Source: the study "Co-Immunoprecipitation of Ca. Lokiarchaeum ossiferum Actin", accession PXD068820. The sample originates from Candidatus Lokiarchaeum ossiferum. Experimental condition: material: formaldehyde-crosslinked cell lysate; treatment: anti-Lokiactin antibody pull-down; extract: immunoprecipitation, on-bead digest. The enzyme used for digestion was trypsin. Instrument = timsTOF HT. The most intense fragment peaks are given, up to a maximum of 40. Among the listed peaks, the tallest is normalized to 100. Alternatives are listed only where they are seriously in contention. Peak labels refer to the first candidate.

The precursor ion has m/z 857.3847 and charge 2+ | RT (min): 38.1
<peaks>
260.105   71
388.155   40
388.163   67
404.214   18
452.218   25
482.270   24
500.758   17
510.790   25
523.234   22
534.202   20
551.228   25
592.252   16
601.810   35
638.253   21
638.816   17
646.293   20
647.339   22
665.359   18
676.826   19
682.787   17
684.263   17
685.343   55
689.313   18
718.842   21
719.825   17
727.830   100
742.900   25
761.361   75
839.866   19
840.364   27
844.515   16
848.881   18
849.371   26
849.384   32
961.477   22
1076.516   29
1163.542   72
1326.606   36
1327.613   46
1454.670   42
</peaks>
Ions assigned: b2 at 260.11, b3 at 388.16, y3 at 404.21, a4 at 523.23, b4-NH3 at 534.20, b4 at 551.23, b5 at 638.25, y12-H2O²⁺ at 718.84, y12²⁺ at 727.83, y6 at 761.36, parent-NH3²⁺ at 848.88, parent-NH3²⁺+i at 849.38, y8 at 961.48, y9 at 1076.52, y10 at 1163.54, y11 at 1326.61, y11+i at 1327.61, y12 at 1454.67
Potential peptides:
* MQQYSDSLDELEQK - 99%
Modified residues: none
Monoisotopic mass: 1712.7563 Da
Mass error: -0.9 ppm
Bond coverage: 7 of 13
Protein: Chromosome partition protein Smc (NEF87_002997, A0ABY6HT64)
Protein positions: 62-75
Organism: Candidatus Lokiarchaeum
Observed mass: 1712.755 Da
Order not fixed by the main ion series: M1-Q2, S7-L8, D9-L11, E12-K14